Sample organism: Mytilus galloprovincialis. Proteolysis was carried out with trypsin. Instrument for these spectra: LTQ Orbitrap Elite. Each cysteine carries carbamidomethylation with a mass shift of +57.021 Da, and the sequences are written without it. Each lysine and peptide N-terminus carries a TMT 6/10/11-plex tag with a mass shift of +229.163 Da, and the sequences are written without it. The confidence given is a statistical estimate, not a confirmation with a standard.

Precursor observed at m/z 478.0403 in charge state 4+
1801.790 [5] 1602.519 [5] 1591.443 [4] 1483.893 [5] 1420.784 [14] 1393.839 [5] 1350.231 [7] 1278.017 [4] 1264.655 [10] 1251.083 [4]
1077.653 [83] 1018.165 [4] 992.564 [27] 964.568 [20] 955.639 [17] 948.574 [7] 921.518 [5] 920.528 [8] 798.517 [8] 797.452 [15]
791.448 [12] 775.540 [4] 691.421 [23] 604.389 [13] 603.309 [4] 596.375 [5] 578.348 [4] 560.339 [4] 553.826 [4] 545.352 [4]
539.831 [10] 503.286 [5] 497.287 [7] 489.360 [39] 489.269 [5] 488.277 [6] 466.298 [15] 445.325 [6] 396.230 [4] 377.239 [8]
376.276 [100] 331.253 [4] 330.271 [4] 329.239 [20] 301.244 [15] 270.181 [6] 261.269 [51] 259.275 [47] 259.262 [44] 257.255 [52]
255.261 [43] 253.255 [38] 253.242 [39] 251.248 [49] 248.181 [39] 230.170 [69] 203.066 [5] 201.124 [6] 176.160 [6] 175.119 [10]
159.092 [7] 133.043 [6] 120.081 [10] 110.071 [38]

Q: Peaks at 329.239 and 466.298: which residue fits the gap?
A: The distance between the peaks is 137.059, which fits the residue mass of histidine (H), 137.059.

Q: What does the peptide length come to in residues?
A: Its length is 12 residues.

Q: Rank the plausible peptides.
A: VHWRPSIISDLK
Assignment confidence: very strong

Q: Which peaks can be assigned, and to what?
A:
110.071 imm(H)
159.092 imm(W)
230.170 whole tag
301.244 a1
329.239 b1
376.276 y1
396.230 b4-NH3 2+
466.298 b2
488.277 b6-NH3 2+
489.360 y2
604.389 y3
691.421 y4
791.448 b4-NH3
964.568 a6
992.564 b6
1420.784 b10

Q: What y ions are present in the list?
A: y1, y2, y3 and y4.

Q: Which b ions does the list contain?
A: b1, b2, b6 and b10.